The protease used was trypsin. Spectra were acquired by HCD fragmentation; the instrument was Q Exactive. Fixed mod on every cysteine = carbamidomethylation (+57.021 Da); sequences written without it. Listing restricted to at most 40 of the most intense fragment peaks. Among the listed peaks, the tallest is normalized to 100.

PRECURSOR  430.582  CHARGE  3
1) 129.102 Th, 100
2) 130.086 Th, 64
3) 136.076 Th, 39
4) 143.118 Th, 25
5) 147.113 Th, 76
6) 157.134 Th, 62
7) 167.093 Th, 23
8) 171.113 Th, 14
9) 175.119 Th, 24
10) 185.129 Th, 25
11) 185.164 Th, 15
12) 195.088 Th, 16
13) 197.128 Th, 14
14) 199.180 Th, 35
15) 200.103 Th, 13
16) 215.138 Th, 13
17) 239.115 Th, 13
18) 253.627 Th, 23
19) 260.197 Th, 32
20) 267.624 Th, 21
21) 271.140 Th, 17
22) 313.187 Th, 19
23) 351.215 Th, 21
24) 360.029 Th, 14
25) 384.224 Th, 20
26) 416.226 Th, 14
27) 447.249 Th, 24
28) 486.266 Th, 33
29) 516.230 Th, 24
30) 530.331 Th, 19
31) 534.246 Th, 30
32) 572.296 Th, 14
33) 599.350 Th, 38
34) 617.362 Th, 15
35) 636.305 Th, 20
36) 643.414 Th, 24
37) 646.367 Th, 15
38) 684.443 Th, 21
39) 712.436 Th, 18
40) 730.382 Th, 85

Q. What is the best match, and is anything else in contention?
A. HTASHILAQAIK
Match confidence: confident

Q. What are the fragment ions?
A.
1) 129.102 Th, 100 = y1-H2O
2) 130.086 Th, 64 = y1-NH3
3) 136.076 Th, 39 = unassigned
4) 143.118 Th, 25 = unassigned
5) 147.113 Th, 76 = y1
6) 157.134 Th, 62 = unassigned
7) 167.093 Th, 23 = unassigned
8) 171.113 Th, 14 = unassigned
9) 175.119 Th, 24 = unassigned
10) 185.129 Th, 25 = unassigned
11) 185.164 Th, 15 = unassigned
12) 195.088 Th, 16 = unassigned
13) 197.128 Th, 14 = unassigned
14) 199.180 Th, 35 = unassigned
15) 200.103 Th, 13 = unassigned
16) 215.138 Th, 13 = unassigned
17) 239.115 Th, 13 = b2
18) 253.627 Th, 23 = unassigned
19) 260.197 Th, 32 = y2
20) 267.624 Th, 21 = b5 2+
21) 271.140 Th, 17 = int. AQA
22) 313.187 Th, 19 = int. LAQ
23) 351.215 Th, 21 = y10 3+
24) 360.029 Th, 14 = unassigned
25) 384.224 Th, 20 = int. LAQA
26) 416.226 Th, 14 = b8 2+
27) 447.249 Th, 24 = unassigned
28) 486.266 Th, 33 = unassigned
29) 516.230 Th, 24 = b5-H2O
30) 530.331 Th, 19 = y5
31) 534.246 Th, 30 = b5
32) 572.296 Th, 14 = unassigned
33) 599.350 Th, 38 = unassigned
34) 617.362 Th, 15 = unassigned
35) 636.305 Th, 20 = unassigned
36) 643.414 Th, 24 = y6
37) 646.367 Th, 15 = unassigned
38) 684.443 Th, 21 = unassigned
39) 712.436 Th, 18 = unassigned
40) 730.382 Th, 85 = unassigned